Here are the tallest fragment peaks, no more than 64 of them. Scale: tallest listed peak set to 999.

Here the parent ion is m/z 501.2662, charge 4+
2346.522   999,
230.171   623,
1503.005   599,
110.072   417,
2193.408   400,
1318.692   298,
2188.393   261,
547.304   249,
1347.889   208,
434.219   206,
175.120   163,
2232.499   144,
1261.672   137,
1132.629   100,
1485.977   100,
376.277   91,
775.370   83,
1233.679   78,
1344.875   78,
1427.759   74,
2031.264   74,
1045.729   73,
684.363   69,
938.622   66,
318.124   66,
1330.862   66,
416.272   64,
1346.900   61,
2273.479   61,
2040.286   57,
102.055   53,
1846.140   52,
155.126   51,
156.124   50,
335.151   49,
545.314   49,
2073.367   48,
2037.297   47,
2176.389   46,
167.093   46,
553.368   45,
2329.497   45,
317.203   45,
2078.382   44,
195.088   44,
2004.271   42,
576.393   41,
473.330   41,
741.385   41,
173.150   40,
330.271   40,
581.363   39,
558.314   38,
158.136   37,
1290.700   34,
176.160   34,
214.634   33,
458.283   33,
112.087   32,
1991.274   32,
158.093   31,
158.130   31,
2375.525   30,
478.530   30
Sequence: [TMT6plex]-SVEDDK[TMT6plex]EGHLVC[Carbamidomethyl]R (0.99)
Formula: C78[13C]8H142N22[15N]2O28S; Monoisotopic mass: 2001.0355 Da; Precursor error: +0.1 ppm; Share of listed intensity explained: 39%; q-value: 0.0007; Neutral mass: 2001.036 Da; Order not fixed by the main ion series: none
Assigned peaks: [(230.171, "intact tag"), (110.072, "imm. H"), (1318.692, "b8"), (547.304, "y4"), (434.219, "y3"), (175.120, "y1"), (1261.672, "b7"), (1132.629, "b6"), (775.370, "b5"), (1233.679, "a7"), (684.363, "y5"), (318.124, "y2-NH3"), (416.272, "b2"), (102.055, "imm. E"), (335.151, "y2"), (545.314, "b3"), (317.203, "b1"), (741.385, "y6"), (1290.700, "a8"), (112.087, "imm. R-NH3"), (158.093, "y1-NH3")]

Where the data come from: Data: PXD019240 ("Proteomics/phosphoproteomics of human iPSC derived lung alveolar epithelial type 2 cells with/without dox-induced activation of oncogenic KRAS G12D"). Sample from Homo sapiens. Proteins were subjected to digestion with trypsin. The mass spectrometer used for acquisition was Q Exactive HF-X. Fragment m/z values are singly charged equivalents where a charge could be assigned, and as recorded otherwise.